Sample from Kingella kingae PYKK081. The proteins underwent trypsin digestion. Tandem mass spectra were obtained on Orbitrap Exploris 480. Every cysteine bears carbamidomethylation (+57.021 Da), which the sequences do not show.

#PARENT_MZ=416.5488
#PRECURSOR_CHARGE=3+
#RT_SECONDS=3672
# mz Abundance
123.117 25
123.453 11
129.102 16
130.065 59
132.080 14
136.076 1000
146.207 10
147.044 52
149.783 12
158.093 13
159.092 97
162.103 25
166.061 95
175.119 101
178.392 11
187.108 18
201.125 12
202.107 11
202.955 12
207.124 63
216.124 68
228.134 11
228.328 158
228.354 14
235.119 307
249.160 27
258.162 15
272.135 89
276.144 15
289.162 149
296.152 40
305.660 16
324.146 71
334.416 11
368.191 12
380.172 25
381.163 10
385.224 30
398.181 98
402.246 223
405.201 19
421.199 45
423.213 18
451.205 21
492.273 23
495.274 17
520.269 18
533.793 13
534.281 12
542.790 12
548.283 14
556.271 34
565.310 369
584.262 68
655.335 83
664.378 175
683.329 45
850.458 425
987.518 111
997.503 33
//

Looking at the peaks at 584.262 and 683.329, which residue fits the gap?
That is a gap of 99.067, so it matches valine (V) (residue mass 99.068).

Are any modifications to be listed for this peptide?
None to report.

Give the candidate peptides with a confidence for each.
1. YPHWVYINR - secure, 99%

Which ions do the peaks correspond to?
mz,ion
175.119,y1+
289.162,y2+
402.246,y3+
565.310,y4+
664.378,y5+
850.458,y6+
987.518,y7+
542.790,y8++
398.181,b3+
584.262,b4+
683.329,b5+
158.093,y1-NH3+
272.135,y2-NH3+
385.224,y3-NH3+
548.283,y4-NH3+
380.172,b3-H2O+
556.271,a4+
655.335,a5+
207.124,int(PH-CO)
228.134,int(IN)
235.119,int(PH)
296.152,int(HW-CO)
324.146,int(HW)
421.199,int(PHW)
423.213,int(HWV)
520.269,int(PHWV)
136.076,imm Y
159.092,imm W

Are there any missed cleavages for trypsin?
No missed cleavages.